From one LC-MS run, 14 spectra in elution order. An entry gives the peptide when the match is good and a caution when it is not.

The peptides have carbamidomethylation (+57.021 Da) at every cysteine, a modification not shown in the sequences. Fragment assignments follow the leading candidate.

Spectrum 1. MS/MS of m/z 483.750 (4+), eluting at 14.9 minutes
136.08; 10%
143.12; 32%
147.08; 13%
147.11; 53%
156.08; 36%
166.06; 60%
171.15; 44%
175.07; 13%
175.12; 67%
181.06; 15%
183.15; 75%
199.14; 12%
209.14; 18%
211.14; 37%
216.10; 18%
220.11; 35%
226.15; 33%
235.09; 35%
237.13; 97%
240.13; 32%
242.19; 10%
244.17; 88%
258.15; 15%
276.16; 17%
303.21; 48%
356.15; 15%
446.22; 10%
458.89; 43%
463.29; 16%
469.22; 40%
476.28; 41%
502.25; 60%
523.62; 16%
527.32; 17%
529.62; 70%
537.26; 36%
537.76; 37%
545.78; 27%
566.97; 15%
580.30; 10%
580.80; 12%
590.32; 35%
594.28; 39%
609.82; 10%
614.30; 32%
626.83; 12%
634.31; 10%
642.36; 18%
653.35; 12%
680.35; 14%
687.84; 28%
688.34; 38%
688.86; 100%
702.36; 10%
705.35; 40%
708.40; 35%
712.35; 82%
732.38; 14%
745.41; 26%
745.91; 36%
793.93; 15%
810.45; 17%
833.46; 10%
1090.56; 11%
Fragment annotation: 175.12 y1+; 303.21 y2+; 590.32 y5+; 705.35 y6+; 833.46 y7+; 1090.56 y9+; 545.78 y9++; 609.82 y10++; 653.35 y11++; 688.86 y12++; 745.41 y13++; 793.93 y14++; 529.62 y14+++; 258.15 y4-H2O++; 688.34 y6-NH3+; 537.26 y9-NH3++; 680.35 y12-NH3++; 537.76 y9-NH3++ 13C; 745.91 y13++ 13C
Best match: [Carbamyl]-SSQPLASKQEKDGTEKR
Confidence: 99%
Chemical formula: C78H134N26O31
Explained intensity: 32%
Bond coverage: 11 of 16
From protein: High mobility group protein HMG-I/HMG-Y (HMGA1, P17096)

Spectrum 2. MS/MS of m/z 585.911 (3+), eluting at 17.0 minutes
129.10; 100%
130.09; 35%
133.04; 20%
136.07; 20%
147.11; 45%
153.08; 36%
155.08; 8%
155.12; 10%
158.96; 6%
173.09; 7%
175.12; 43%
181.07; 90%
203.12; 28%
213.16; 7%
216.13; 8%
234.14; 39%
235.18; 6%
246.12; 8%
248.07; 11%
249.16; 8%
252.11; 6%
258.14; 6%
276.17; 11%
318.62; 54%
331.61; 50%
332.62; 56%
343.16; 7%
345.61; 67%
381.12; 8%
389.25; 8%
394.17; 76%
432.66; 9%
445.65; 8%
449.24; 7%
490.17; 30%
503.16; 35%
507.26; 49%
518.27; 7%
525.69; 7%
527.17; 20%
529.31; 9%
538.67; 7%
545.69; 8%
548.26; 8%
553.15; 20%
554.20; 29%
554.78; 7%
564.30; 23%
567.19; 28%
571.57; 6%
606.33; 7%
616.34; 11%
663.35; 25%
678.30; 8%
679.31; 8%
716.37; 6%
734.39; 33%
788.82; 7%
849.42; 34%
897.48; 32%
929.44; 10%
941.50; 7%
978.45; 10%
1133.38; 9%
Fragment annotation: 147.11 y1+; 234.14 y2+; 394.17 y3+; 507.26 y4+; 606.33 y5+; 663.35 y6+; 734.39 y7+; 849.42 y8+; 978.45 y9+; 181.07 b1+; 129.10 y1-H2O+; 130.09 y1-NH3+; 216.13 y2-H2O+; 553.15 b4-NH3+; 345.61 b5-NH3++; 381.12 b6-NH3++; 445.65 b7-NH3++; 503.16 b8-NH3++; 538.67 b9-NH3++; 1133.38 b10-NH3+; 567.19 b10-NH3++; 153.08 a1+; 213.16 int. VI; 248.07 int. CS; 343.16 int. DAGV; 133.04 immonium C(cam)
Best match: [Carbamyl]-HNCDHAEDAGVICSK
Confidence: 99%
Chemical formula: C68H106N24O27S2
Explained intensity: 58%
Bond coverage: 10 of 14
From protein: Scavenger receptor cysteine-rich type 1 protein M130 (CD163, Q86VB7)

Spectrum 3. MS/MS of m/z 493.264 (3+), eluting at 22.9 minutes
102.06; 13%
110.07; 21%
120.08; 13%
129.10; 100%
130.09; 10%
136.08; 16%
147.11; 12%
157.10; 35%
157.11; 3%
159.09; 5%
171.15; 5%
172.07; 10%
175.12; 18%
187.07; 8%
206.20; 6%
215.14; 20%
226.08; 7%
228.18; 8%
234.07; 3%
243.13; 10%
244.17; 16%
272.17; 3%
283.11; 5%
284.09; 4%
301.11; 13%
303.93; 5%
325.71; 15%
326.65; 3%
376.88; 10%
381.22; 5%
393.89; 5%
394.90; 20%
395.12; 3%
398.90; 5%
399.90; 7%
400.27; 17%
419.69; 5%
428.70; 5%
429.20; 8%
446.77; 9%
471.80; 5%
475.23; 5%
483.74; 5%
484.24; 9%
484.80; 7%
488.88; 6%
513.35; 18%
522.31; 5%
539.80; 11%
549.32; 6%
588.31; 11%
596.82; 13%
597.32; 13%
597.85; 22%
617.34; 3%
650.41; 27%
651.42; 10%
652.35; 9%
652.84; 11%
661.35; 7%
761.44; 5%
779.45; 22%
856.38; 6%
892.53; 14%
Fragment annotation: 147.11 y1+; 244.17 y2+; 400.27 y3+; 513.35 y4+; 650.41 y5+; 325.71 y5++; 779.45 y6+; 892.53 y7+; 446.77 y7++; 539.80 y9++; 596.82 y10++; 661.35 y11++; 157.10 b1+; 130.09 y1-NH3+; 761.44 y6-H2O+; 381.22 y6-H2O++; 588.31 y10-NH3++; 652.35 y11-H2O++; 129.10 a1+; 172.07 int. NG; 187.07 int. GE; 215.14 int. EL-CO; 243.13 int. EL; 283.11 int. ENG-H2O; 301.11 int. ENG; 429.20 int. GELE; 102.06 immonium E; 110.07 immonium H; 597.32 y10++ 13C
Best match: [Carbamyl]-LENGELEHIRPK
Confidence: 99%
Chemical formula: C63H104N20O21
Explained intensity: 65%
Bond coverage: 10 of 11
From protein: Platelet-activating factor acetylhydrolase IB subunit alpha1 (PAFAH1B3, Q15102)

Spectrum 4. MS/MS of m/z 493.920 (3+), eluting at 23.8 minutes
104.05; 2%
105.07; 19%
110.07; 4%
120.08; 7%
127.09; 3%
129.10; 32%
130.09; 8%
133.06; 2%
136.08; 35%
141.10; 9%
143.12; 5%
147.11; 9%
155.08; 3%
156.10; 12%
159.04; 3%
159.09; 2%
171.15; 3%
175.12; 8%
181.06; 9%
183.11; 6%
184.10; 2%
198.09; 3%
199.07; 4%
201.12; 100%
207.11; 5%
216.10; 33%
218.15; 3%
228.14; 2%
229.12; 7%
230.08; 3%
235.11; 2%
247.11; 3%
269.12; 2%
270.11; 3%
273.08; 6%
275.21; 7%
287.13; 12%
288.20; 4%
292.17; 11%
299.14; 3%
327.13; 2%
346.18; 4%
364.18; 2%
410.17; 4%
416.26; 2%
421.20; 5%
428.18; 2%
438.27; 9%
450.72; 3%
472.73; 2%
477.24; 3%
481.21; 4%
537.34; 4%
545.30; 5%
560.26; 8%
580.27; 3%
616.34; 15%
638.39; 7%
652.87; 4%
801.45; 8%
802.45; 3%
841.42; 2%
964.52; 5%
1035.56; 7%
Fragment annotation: 147.11 y1+; 275.21 y2+; 438.27 y3+; 537.34 y4+; 638.39 y5+; 801.45 y6+; 964.52 y7+; 1035.56 y8+; 229.12 b2+; 129.10 y1-H2O+; 130.09 y1-NH3+; 201.12 a2+; 198.09 int. SQ-H2O; 207.11 int. AY-CO; 216.10 int. SQ; 235.11 int. AY; 269.12 int. SQA-H2O; 287.13 int. SQA; 292.17 int. YK; 299.14 int. YY-CO; 327.13 int. YY; 410.17 int. YYT-H2O; 428.18 int. YYT; 136.08 immonium Y
Best match: DISQAYYTVYKK via the M+1 peak
Confidence: 70%
Other possibilities: DISQ[Deamidated]AYYTVYKK [20%]
Deamidation and a 13C precursor both add about 1 Da.
From protein: Annexin A3 (ANXA3, P12429)

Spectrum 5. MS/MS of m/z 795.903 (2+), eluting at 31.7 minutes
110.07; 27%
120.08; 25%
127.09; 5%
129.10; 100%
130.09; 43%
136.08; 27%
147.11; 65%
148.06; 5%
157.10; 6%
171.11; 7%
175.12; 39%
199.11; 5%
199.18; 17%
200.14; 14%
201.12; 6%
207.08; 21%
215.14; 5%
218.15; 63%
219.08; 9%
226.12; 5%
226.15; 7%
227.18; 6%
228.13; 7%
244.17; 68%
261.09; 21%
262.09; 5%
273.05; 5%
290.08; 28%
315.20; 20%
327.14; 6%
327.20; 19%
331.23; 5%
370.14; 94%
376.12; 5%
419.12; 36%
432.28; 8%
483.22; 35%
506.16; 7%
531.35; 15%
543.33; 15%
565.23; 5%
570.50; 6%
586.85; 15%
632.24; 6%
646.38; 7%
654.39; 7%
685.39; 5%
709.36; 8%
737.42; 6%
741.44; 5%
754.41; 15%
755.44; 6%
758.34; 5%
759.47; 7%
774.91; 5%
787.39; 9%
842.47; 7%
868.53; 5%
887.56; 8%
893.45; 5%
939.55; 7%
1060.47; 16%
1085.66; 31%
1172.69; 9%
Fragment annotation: 147.11 y1+; 218.15 y2+; 331.23 y3+; 432.28 y4+; 531.35 y5+; 646.38 y6+; 759.47 y7+; 887.56 y8+; 1085.66 y10+; 543.33 y10++; 1172.69 y11+; 586.85 y11++; 290.08 b2+; 419.12 b3+; 506.16 b4+; 1060.47 b9+; 129.10 y1-H2O+; 130.09 y1-NH3+; 200.14 y2-H2O+; 201.12 y2-NH3+; 262.09 a2+; 787.39 precursor-NH3++; 327.20 int. PTK; 654.39 int. PTKLDV
Best match: [Carbamyl]-DMESPTKLDVTLAK
Confidence: 99%
Chemical formula: C67H115N17O25S
Explained intensity: 48%
Bond coverage: 11 of 13
From protein: Microtubule-associated protein 4 (MAP4, P27816)

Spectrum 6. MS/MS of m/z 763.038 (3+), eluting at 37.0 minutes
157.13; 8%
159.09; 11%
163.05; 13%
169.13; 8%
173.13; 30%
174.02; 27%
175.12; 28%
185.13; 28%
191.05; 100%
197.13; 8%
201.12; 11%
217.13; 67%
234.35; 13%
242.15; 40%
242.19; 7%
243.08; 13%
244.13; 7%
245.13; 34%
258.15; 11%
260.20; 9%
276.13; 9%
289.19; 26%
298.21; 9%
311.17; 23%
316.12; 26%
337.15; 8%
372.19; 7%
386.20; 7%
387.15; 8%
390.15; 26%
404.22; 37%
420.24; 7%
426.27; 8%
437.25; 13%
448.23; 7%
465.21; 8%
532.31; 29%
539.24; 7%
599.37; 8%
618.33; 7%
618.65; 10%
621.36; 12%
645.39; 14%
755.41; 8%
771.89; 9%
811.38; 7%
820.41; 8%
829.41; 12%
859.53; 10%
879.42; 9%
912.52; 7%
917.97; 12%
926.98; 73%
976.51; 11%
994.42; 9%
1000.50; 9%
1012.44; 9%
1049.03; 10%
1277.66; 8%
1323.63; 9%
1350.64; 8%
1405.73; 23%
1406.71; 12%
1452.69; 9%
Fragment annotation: 289.19 y3+; 404.22 y4+; 532.31 y5+; 645.39 y6+; 859.53 y8+; 1277.66 y12+; 1405.73 y14+; 771.89 y15++; 926.98 y18++; 1000.50 y19++; 1049.03 y20++; 191.05 b1+; 201.12 y2-NH3+; 386.20 y4-H2O+; 258.15 y5-NH3++; 820.41 y16-NH3++; 917.97 y18-H2O++; 163.05 a1+; 311.17 int. PVN; 448.23 int. PVNH
Best match: [Carbamyl]-M[Oxidation]PFPVNHGASSEDTLLKDAAK
Confidence: 99%
Chemical formula: C98H155N27O34S
Explained intensity: 41%
Bond coverage: 11 of 20
From protein: Ubiquitin carboxyl-terminal hydrolase isozyme L1 (UCHL1, P09936)

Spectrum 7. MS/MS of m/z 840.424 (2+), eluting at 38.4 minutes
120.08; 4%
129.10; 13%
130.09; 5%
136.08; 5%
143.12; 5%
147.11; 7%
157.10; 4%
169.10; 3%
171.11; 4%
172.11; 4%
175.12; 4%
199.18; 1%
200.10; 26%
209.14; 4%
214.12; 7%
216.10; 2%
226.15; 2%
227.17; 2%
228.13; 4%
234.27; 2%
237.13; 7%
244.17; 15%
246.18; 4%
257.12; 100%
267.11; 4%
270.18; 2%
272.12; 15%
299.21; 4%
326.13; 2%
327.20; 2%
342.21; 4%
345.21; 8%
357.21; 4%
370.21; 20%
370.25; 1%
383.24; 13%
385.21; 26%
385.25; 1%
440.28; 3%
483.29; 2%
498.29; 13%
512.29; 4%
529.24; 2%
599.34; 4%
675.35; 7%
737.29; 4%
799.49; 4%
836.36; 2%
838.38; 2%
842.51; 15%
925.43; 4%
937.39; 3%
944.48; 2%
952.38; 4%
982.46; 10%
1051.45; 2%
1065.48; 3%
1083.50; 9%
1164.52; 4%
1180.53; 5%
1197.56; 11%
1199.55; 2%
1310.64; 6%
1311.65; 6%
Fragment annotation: 147.11 y1+; 246.18 y2+; 383.24 y3+; 512.29 y4+; 675.35 y5+; 925.43 y7+; 982.46 y8+; 1083.50 y9+; 1197.56 y10+; 1310.64 y11+; 200.10 b2+; 257.12 b3+; 370.21 b4+; 483.29 b5+; 129.10 y1-H2O+; 130.09 y1-NH3+; 1065.48 y9-H2O+; 1180.53 y10-NH3+; 172.11 a2+; 342.21 a4+; 143.12 int. GL-CO; 157.10 int. VG; 171.11 int. GL; 199.18 int. LL-CO; 209.14 int. HV-CO; 216.10 int. NT; 227.17 int. LL; 228.13 int. LN; 237.13 int. HV; 267.11 int. EH; 270.18 int. VGL; 529.24 int. YEHV; 136.08 immonium Y; 1311.65 y11+ 13C
Best match: [Carbamyl]-GVGLLNTGSYYEHVK
Confidence: 99%
Chemical formula: C75H114N20O24
Explained intensity: 66%
Bond coverage: 12 of 14
From protein: Cyclic GMP-AMP synthase (CGAS, Q8N884)

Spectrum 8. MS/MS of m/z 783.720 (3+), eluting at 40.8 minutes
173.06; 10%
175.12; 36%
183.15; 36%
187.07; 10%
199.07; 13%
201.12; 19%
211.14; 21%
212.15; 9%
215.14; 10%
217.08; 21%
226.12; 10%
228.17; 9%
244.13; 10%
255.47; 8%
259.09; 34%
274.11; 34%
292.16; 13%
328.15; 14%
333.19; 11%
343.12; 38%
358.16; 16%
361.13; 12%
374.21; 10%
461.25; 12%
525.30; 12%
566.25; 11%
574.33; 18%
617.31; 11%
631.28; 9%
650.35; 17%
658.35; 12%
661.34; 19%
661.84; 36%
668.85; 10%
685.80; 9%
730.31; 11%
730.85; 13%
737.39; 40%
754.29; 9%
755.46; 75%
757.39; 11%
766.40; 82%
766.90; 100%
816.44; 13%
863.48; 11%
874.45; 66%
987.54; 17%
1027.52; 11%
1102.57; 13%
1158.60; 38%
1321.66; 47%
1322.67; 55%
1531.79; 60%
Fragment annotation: 175.12 y1+; 333.19 y3+; 461.25 y4+; 574.33 y5+; 737.39 y6+; 874.45 y7+; 987.54 y8+; 1158.60 y10+; 1321.66 y11+; 661.34 y11++; 1531.79 y13+; 766.40 y13++; 1102.57 y19++; 274.11 b3+; 361.13 b4+; 757.39 y13-H2O++; 343.12 b4-H2O+; 183.15 int. PL-CO; 187.07 int. GE; 199.07 int. ES-H2O; 211.14 int. PL; 217.08 int. ES; 259.09 int. EE; 374.21 int. PLY; 658.35 int. PLYGNL; 661.84 y11++ 13C; 766.90 y13++ 13C; 1322.67 y11+ 13C
Best match: SGESVEEVPLYGNLHYLQTGR via the M+1 peak
Confidence: 80%
Other possibilities: SGESVEEVPLYGN[Deamidated]LHYLQTGR [10%]
Deamidation and a 13C precursor both add about 1 Da.
From protein: Signaling threshold-regulating transmembrane adapter 1 (SIT1, Q9Y3P8)

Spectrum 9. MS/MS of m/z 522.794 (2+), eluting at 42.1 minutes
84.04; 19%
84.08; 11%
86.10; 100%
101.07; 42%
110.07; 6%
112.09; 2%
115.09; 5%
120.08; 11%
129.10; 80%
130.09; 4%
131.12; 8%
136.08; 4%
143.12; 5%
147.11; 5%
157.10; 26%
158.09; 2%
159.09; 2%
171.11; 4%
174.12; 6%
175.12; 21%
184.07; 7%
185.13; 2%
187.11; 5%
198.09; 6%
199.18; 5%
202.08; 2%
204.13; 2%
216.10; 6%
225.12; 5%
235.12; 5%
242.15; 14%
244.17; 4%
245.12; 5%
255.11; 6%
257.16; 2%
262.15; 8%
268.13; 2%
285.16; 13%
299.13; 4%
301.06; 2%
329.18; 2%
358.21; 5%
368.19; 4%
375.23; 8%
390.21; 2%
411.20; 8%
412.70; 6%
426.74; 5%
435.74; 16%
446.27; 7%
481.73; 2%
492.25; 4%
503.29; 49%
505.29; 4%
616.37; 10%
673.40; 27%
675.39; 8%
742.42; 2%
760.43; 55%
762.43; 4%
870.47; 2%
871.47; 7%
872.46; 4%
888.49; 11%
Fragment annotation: 175.12 y1+; 262.15 y2+; 375.23 y3+; 446.27 y4+; 503.29 y5+; 616.37 y6+; 673.40 y7+; 760.43 y8+; 888.49 y9+; 157.10 b1+; 285.16 b2+; 870.47 b9+; 158.09 y1-NH3+; 245.12 y2-NH3+; 358.21 y3-NH3+; 742.42 y8-H2O+; 435.74 y9-H2O++; 268.13 b2-NH3+; 411.20 b4-H2O+; 129.10 a1+; 257.16 a2+; 143.12 int. GL-CO; 171.11 int. GL; 185.13 int. AL; 198.09 int. QS-H2O; 216.10 int. QS; 242.15 int. LGA; 329.18 int. GALS; 84.04 immonium Q-NH3; 86.10 immonium L/I; 101.07 immonium Q; 112.09 immonium R-NH3
Best match: [Carbamyl]-IQSGLGALSR
Confidence: 99%
Chemical formula: C43H77N15O15
Explained intensity: 78%
Bond coverage: 9 of 9
From protein: Caveolae-associated protein 3 (CAVIN3, Q969G5)

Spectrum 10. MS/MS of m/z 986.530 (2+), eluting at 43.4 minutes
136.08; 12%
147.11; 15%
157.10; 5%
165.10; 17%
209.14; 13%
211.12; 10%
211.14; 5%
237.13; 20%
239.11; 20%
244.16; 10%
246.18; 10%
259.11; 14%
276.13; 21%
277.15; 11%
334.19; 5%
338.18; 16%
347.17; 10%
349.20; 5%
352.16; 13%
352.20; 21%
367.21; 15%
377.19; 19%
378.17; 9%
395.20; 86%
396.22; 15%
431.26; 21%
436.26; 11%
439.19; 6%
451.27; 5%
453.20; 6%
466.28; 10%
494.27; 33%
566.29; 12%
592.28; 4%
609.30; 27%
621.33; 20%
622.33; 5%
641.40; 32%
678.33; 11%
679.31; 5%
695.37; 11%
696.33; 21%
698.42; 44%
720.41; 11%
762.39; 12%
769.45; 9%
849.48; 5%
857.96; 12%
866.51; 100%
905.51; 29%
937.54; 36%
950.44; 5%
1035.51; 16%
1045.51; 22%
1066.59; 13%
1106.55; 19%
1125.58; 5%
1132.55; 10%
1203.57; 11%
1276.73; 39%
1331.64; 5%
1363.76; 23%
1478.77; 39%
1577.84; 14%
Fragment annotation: 147.11 y1+; 246.18 y2+; 431.26 y4+; 641.40 y6+; 698.42 y7+; 769.45 y8+; 866.51 y9+; 937.54 y10+; 1066.59 y11+; 1276.73 y13+; 1363.76 y14+; 1478.77 y15+; 1577.84 y16+; 857.96 y17++; 157.10 b1+; 395.20 b3+; 494.27 b4+; 609.30 b5+; 696.33 b6+; 1035.51 b9+; 1106.55 b10+; 1331.64 b13+; 849.48 y9-NH3+; 377.19 b3-H2O+; 762.39 b15-H2O++; 367.21 a3+; 466.28 a4+; 209.14 int. HV-CO; 211.12 int. TH-CO; 211.14 int. PL; 237.13 int. HV; 239.11 int. TH; 338.18 int. THV; 352.16 int. HVD; 436.26 int. PAGPL; 439.19 int. HVDS; 453.20 int. THVD
Best match: [Carbamyl]-LTHVDSPLEAPAGPLGQVK
Confidence: 99%
Chemical formula: C87H142N24O28
Explained intensity: 72%
Bond coverage: 15 of 18
From protein: Extended synaptotagmin-1 (ESYT1, Q9BSJ8)

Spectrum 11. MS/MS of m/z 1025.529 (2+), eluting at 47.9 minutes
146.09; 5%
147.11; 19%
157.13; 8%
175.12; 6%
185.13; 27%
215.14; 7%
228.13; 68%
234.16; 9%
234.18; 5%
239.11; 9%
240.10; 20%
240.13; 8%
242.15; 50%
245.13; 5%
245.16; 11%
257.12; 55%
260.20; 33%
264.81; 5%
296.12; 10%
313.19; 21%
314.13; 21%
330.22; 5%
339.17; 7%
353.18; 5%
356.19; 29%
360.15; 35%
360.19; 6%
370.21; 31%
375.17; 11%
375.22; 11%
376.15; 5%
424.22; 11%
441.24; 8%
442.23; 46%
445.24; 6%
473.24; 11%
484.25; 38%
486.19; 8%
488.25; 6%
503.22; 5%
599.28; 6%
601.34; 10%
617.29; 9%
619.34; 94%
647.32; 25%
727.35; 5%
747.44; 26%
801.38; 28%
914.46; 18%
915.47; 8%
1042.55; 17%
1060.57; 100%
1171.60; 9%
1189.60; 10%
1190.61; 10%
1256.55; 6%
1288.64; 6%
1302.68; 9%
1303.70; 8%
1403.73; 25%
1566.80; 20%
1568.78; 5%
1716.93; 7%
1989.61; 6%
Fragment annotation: 147.11 y1+; 260.20 y2+; 375.22 y3+; 619.34 y5+; 747.44 y6+; 1060.57 y9+; 1189.60 y10+; 1302.68 y11+; 1403.73 y12+; 1566.80 y13+; 228.13 b2+; 356.19 b3+; 484.25 b4+; 647.32 b5+; 601.34 y5-H2O+; 1042.55 y9-H2O+; 1171.60 y10-H2O+; 339.17 b3-NH3+; 215.14 int. TL; 242.15 int. LQ; 245.13 int. PF; 257.12 int. QQ; 296.12 int. EPS-H2O; 314.13 int. EPS; 360.15 int. PFD; 370.21 int. LQQ; 442.23 int. PSEK; 473.24 int. PFDL; 488.25 int. KPFD; 1190.61 y10+ 13C
Best match: [Carbamyl]-ALQQYTLEPSEKPFDLK
Confidence: 99%
Chemical formula: C93H144N22O30
Explained intensity: 73%
Bond coverage: 12 of 16
From protein: Coatomer subunit gamma-1 (COPG1, Q9Y678)

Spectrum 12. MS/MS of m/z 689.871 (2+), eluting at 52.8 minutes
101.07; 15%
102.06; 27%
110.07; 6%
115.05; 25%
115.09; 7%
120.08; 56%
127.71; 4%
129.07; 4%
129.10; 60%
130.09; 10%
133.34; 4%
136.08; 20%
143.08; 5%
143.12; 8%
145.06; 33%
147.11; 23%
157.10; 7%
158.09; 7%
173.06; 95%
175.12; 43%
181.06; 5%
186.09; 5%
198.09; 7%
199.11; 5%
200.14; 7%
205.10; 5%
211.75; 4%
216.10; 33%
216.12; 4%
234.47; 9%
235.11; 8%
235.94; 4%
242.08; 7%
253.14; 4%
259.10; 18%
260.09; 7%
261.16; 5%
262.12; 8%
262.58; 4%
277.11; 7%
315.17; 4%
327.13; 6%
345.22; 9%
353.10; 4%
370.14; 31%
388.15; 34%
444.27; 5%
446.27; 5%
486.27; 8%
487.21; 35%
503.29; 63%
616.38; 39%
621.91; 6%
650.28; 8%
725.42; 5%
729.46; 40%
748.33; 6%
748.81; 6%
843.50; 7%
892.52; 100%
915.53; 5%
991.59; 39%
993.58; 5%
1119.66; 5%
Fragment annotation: 175.12 y1+; 345.22 y3+; 446.27 y4+; 503.29 y5+; 616.38 y6+; 729.46 y7+; 892.52 y8+; 991.59 y9+; 1119.66 y10+; 173.06 b1+; 260.09 b2+; 388.15 b3+; 487.21 b4+; 650.28 b5+; 158.09 y1-NH3+; 486.27 y5-NH3+; 242.08 b2-H2O+; 370.14 b3-H2O+; 145.06 a1+; 198.09 int. SQ-H2O; 216.10 int. SQ; 315.17 int. SQV; 101.07 immonium Q; 102.06 immonium E; 136.08 immonium Y
Best match: [Carbamyl]-ESQVYLLGTGLR
Confidence: 99%
Chemical formula: C60H99N17O20
Explained intensity: 65%
Bond coverage: 10 of 11
From protein: Lymphocyte cytosolic protein 2 (LCP2, Q13094)

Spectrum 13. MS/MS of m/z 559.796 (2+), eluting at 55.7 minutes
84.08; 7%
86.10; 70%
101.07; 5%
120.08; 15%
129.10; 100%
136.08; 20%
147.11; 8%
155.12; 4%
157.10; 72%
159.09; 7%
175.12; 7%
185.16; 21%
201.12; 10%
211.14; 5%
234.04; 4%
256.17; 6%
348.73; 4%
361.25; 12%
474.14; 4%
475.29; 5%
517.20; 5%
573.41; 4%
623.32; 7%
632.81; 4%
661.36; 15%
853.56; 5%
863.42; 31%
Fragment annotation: 147.11 y1+; 361.25 y3+; 475.29 y4+; 661.36 y5+; 863.42 y7+; 157.10 b1+; 256.17 b2+; 129.10 a1+; 84.08 immonium K-NH3; 86.10 immonium L/I; 159.09 immonium W
Best match: [Carbamyl]-LVSDWNTLK
Confidence: 99%
Chemical formula: C50H79N13O16
Explained intensity: 73%
Bond coverage: 6 of 8

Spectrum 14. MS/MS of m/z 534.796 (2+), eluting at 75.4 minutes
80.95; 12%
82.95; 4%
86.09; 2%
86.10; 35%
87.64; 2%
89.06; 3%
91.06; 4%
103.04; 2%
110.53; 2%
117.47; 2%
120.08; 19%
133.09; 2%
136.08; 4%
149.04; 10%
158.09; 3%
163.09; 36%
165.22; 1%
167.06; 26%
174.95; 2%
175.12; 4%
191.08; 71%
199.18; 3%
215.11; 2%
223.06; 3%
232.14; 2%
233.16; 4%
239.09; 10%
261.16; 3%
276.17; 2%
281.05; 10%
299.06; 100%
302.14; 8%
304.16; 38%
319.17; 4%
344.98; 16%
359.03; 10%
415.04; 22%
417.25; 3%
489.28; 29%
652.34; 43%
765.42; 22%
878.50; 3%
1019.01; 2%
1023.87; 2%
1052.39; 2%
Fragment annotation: 175.12 y1+; 232.14 y2+; 319.17 y3+; 489.28 y5+; 652.34 y6+; 765.42 y7+; 878.50 y8+; 191.08 b1+; 304.16 b2+; 417.25 b3+; 158.09 y1-NH3+; 215.11 y2-NH3+; 302.14 y3-NH3+; 163.09 a1+; 276.17 a2+; 86.10 immonium L/I; 120.08 immonium F; 136.08 immonium Y
Best match: [Carbamyl]-FLLYGLSGR
Confidence: 99%
Chemical formula: C50H77N13O13
Explained intensity: 56%
Bond coverage: 7 of 8
From protein: Tenascin-X (TNXB, P22105)

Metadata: The sample derives from Homo sapiens. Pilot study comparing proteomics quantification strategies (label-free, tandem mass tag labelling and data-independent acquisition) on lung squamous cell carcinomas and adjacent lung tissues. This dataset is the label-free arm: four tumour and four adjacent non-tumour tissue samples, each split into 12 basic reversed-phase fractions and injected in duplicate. Conditions of this sample: material: lung tissue; clinical group: lung squamous cell carcinoma tumor; method: label-free LC-MS/MS, Q Exactive, basic reversed-phase fractionation; fraction: bRPLC fraction 09. Peptides were generated by digestion with trypsin. Frag. method: HCD.